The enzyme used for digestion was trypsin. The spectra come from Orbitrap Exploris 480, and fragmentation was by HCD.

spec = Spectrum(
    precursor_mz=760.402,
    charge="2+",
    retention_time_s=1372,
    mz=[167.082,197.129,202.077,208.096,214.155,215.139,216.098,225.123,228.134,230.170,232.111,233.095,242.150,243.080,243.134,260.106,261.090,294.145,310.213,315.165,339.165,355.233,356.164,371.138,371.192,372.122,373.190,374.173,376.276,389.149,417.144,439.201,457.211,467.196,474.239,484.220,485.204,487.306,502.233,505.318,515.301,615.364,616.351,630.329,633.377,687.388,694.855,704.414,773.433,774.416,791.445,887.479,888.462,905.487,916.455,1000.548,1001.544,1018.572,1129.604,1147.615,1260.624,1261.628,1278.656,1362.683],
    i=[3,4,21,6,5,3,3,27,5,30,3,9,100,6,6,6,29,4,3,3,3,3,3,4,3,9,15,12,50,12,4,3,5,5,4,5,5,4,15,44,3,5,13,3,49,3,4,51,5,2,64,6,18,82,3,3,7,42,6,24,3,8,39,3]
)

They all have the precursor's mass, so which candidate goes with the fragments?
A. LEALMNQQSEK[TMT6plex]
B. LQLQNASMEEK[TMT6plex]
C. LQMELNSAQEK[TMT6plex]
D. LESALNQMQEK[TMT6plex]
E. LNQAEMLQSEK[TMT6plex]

The answer is C. b and y ions that find a matching peak: 3 for A, 5 for B, 12 for C, 4 for D and 3 for E.

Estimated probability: 0.99
Identified fragments: 376.276: y1, 505.318: y2, 633.377: y3, 704.414: y4, 791.445: y5, 905.487: y6, 1018.572: y7, 1147.615: y8, 1278.656: y9, 242.150: b2, 373.190: b3, 502.233: b4, 487.306: y2-H2O, 615.364: y3-H2O, 616.351: y3-NH3, 687.388: y4-NH3, 773.433: y5-H2O, 774.416: y5-NH3, 887.479: y6-H2O, 888.462: y6-NH3, 1001.544: y7-NH3, 1129.604: y8-H2O, 1261.628: y9-NH3, 694.855: y10-H2O++, 225.123: b2-NH3, 356.164: b3-NH3, 484.220: b4-H2O, 485.204: b4-NH3, 214.155: a2, 474.239: a4, 215.139: int EL-CO, 228.134: int LN, 232.111: int QM-CO, 233.095: int ME-CO, 243.080: int ME-H2O, 243.134: int EL, 260.106: int QM, 261.090: int ME, 315.165: int LNS, 371.138: int QME-H2O, 374.173: int MEL, 389.149: int QME, 230.170: intact tag